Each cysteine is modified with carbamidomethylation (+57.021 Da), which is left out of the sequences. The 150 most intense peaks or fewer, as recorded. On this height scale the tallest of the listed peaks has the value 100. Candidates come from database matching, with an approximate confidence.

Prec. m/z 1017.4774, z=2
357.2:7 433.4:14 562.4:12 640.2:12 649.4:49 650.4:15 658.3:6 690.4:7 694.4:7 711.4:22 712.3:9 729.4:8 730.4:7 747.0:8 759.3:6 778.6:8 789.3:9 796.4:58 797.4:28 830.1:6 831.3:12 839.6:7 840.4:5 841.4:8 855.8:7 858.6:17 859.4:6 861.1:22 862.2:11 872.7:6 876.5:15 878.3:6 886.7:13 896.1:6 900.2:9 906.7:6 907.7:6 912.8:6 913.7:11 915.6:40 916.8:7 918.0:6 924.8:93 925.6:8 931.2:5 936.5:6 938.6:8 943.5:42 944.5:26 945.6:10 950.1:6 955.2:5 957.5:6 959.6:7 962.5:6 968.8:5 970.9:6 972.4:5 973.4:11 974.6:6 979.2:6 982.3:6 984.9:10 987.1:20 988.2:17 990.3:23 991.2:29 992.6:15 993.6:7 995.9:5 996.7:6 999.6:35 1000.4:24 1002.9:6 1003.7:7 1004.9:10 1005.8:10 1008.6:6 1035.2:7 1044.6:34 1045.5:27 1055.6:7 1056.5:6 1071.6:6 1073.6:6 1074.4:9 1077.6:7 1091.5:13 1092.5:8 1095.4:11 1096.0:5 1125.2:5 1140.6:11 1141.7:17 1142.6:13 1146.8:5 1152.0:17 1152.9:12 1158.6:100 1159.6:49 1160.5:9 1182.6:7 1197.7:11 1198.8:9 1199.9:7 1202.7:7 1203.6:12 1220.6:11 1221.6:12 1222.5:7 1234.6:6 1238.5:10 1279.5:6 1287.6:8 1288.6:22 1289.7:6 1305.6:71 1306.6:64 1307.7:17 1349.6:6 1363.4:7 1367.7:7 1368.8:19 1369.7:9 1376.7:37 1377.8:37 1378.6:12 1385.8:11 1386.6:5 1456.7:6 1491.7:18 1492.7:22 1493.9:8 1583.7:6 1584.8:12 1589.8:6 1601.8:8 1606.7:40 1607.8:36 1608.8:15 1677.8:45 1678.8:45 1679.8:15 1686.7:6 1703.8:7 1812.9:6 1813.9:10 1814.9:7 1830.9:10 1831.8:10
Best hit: SVGIADDAFNTFFSETGAGK
Conf.: 99%
Close rivals: -
Mods: none
Monoisotopic mass: 2032.9378 Da
Mass error: +1.2 ppm
Explained intensity: 58%
Bond coverage: 14 of 19
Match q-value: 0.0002
From protein: Tubulin alpha chain (KP509_12G037900, A0A8T2TNQ7)
Residues the ladder does not order: S1-V2, G3-I4, T16-A18, G19-K20
Peaks accounted for: b4+ (357.2) | y5+ (433.4) | y6+ (562.4) | y7+ (649.4) | y7+ isotope (650.4) | b7+ (658.3) | b8-H2O+ (711.4) | b8-H2O+ isotope (712.3) | b8+ (729.4) | y8+ (796.4) | y8+ isotope (797.4) | b9+ (876.5) | y18-H2O++ (915.6) | y18++ (924.8) | y9+ (943.5) | y9+ isotope (944.5) | a10+ (962.5) | b10-NH3+ (973.4) | prec-H2O++ (1008.6) | y10+ (1044.6) | y10+ isotope (1045.5) | b11-H2O+ (1073.6) | b11+ (1091.5) | b11+ isotope (1092.5) | y11-H2O+ (1140.6) | y11+ (1158.6) | y11+ isotope (1159.6) | b12-H2O+ (1220.6) | b12-NH3+ (1221.6) | b12-NH3+ isotope (1222.5) | b12+ (1238.5) | y12-H2O+ (1287.6) | y12-NH3+ (1288.6) | y12-NH3+ isotope (1289.7) | y12+ (1305.6) | y12+ isotope (1306.6) | b13-H2O+ (1367.7) | y13+ (1376.7) | y13+ isotope (1377.8) | b13+ (1385.8) | b13+ isotope (1386.6) | y14+ (1491.7) | b15-H2O+ (1583.7) | b15-NH3+ (1584.8) | y15-NH3+ (1589.8) | b15+ (1601.8) | y15+ (1606.7) | y15+ isotope (1607.8) | y16+ (1677.8) | y16+ isotope (1678.8) | b18-H2O+ (1812.9) | b18+ (1830.9) | b18+ isotope (1831.8)

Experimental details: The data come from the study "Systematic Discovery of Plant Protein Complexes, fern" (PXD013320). Derived from Ceratopteris richardii. Recorded for this sample: run type: fraction series; material: frond extract; extract: native extract, size exclusion chromatography. Peptides were produced with trypsin as the protease. These spectra were measured on Orbitrap Fusion. MS2 resolution: low (0.5 m/z tolerance).